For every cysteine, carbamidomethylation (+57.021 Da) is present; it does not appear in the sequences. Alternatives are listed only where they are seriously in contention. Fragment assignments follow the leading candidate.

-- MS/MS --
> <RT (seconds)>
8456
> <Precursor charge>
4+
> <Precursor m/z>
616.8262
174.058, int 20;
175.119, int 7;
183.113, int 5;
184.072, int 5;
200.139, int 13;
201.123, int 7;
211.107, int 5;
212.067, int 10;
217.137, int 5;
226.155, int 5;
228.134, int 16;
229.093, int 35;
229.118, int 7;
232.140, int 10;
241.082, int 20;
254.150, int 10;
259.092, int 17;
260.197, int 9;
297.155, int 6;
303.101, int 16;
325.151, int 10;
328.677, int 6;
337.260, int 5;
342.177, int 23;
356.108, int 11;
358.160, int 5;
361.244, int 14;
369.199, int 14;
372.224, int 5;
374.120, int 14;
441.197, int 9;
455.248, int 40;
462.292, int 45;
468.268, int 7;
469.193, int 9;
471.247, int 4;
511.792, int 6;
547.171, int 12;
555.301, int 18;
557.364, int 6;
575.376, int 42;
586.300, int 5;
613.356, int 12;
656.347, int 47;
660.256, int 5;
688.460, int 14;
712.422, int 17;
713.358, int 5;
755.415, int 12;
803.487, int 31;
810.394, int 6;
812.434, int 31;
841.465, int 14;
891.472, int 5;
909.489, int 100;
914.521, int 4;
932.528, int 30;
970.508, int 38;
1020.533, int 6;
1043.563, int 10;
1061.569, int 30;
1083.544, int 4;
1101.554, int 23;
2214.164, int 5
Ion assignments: 909.489 (y9), 656.347 (y6), 455.248 (y9++), 970.508 (b8), 229.093 (int. NN), 812.434 (y8), 1101.554 (b9), 342.177 (int. LNN), 241.082 (int. EE-H2O), 555.301 (y5), 712.422 (b6), 259.092 (int. EE), 228.134 (int. LN), 369.199 (y3), 841.465 (b7), 200.139 (int. LN-CO), 613.356 (b5), 755.415 (y7), 254.150 (int. PGV), 232.140 (y2), 468.268 (y4), 175.119 (y1), 229.118 (int. EV), 201.123 (int. VT), 328.677 (y6++), 511.792 (y10++), 183.113 (int. VT-H2O), 337.260 (b3-H2O), 358.160 (int. EEV), 211.107 (int. EV-H2O), 891.472 (y9-H2O), 471.247 (int. IEEV), 1083.544 (b9-H2O)
Putative peptide: KLIEEVEEMLNNLPGVTSVHGR
Match confidence: 99%
Mods: none; Molecular formula: C106H178N30O35S; Calculated monoisotopic mass: 2463.2792 Da; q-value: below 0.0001; Source protein: 26S proteasome non-ATPase regulatory subunit 13 (psmd13, A0A8C4I254); Neutral mass: 2463.276 Da

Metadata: The sample comes from Dicentrarchus labrax. Cleaved with trypsin. The spectra were recorded on Q Exactive.